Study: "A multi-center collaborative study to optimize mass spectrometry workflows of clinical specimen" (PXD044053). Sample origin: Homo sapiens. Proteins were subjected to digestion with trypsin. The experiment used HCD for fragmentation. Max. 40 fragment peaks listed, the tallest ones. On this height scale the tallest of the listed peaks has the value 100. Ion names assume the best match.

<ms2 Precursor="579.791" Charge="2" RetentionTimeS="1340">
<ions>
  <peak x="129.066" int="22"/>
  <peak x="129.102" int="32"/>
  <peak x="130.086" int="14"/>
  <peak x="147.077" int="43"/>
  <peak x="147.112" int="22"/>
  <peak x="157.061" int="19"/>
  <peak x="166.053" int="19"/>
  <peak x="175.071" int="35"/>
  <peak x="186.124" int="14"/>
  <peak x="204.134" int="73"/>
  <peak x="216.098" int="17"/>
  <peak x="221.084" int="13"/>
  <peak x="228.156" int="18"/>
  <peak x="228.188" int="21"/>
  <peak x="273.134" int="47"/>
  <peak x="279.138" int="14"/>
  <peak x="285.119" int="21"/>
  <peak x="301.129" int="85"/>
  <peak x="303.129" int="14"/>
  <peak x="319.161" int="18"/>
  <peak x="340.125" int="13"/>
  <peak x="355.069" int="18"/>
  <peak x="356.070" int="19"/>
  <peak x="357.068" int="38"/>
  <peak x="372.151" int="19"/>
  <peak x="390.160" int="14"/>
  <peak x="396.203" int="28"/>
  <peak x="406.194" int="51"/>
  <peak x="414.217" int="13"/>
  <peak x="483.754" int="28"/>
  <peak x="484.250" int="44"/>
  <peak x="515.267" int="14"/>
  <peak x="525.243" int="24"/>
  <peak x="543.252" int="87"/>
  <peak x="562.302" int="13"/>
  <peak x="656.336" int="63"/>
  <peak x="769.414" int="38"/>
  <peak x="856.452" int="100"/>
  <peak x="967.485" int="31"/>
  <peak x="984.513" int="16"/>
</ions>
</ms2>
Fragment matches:
129.102  y_1-H2O
130.086  y_1-NH3
147.077  a_2
147.112  y_1
157.061  b_2-H2O
175.071  b_2
186.124  y_2-H2O
204.134  y_2
216.098  SQ internal
285.119  b_3-H2O
303.129  b_3
319.161  y_3
340.125  HSD internal
372.151  b_4-H2O
390.160  b_4
406.194  y_4
483.754  y_9-H2O²⁺
484.250  y_9-NH3²⁺
525.243  y_5-H2O
543.252  y_5
656.336  y_6
769.414  y_7
856.452  y_8
967.485  y_9-NH3
984.513  y_9
Top hit: SSQSLLHSDGK - 99%
Modifications: none | Elemental formula: C47H79N15O19 | Theoretical neutral mass: 1157.5677 Da | Explained intensity: 69% | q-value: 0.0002 | Observed mass: 1157.567 Da | Order not fixed by the main ion series: none